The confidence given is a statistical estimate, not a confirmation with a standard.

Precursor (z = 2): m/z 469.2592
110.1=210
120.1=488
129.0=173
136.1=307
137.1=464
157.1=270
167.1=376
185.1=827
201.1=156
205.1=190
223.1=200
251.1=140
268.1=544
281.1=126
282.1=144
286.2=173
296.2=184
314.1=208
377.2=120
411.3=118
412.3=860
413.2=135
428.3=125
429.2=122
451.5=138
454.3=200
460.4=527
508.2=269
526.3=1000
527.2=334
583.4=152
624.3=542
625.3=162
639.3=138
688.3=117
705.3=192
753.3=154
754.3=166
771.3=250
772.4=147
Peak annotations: 185.1 = y1, 412.3 = y3, 527.2 = y4, 624.3 = y5, 771.3 = y6, 314.1 = b2, 411.3 = b3, 526.3 = b4, 639.3 = b5, 753.3 = b6, 167.1 = y1-H2O, 281.1 = y2-H2O, 282.1 = y2-NH3, 754.3 = y6-NH3, 296.2 = b2-H2O, 508.2 = b4-H2O, 286.2 = a2, 377.2 = b6++ or y6-H2O++, 460.4 = prec-H2O++, 120.1 = imm. F, 413.2 = y3 iso1, 625.3 = y5 iso1, 772.4 = y6 iso1
Shortlist: {"R(+10)FPDLNR(+10)": "99%"}
Modified residues: a heavy SILAC label on R1 and a heavy SILAC label on R7
Calculated mass: 936.5044 Da
Bonds covered: 6 of 6
Precursor neutral mass: 936.504 Da

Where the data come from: In terms of species, the sample is from Homo sapiens. Acquired on Orbitrap Fusion. MS2 resolution: low (0.5 m/z tolerance).